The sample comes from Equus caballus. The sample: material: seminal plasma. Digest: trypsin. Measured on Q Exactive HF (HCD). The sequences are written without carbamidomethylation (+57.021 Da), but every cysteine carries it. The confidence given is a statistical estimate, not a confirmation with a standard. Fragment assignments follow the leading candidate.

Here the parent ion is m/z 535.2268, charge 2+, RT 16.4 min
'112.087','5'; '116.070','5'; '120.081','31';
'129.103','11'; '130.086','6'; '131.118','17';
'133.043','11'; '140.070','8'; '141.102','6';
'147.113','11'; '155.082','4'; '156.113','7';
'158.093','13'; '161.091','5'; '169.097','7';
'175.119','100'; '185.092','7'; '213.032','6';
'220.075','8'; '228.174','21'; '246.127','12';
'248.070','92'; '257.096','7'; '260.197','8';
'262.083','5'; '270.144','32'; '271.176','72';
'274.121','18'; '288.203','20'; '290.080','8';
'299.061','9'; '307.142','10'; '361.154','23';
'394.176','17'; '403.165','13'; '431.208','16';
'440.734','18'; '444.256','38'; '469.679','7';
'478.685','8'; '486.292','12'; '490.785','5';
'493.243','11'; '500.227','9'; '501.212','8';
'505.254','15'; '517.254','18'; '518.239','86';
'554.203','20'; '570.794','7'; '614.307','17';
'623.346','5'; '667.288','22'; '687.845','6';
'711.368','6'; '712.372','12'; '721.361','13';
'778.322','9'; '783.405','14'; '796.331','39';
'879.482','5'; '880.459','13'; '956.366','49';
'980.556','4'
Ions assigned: 129.103 is y(1)-H2O, 130.086 is y(1)-NH3, 133.043 is imm(C(cam)), 147.113 is y(1), 246.127 is a(2), 274.121 is b(2), 307.142 is y(2), 361.154 is int. LCS, 394.176 is y(3), 403.165 is b(3), 469.679 is y(7)-H2O^2, 478.685 is y(7)^2, 554.203 is y(4), 667.288 is y(5), 778.322 is y(6)-H2O, 796.331 is y(6), 956.366 is y(7)
Best hit: ICELCSCK, firm
Modifications: only the fixed ones
Calculated monoisotopic mass: 1068.4402 Da
Matched intensity: 25%
Backbone bonds with an ion: 7 of 7
Protein match: LRRC37A/B like protein 1 C-terminal domain-containing protein (LOC100063851, A0A9L0T5T2)
Protein positions: 1082-1089
Precursor neutral mass: 1068.439 Da
Order taken from the database: none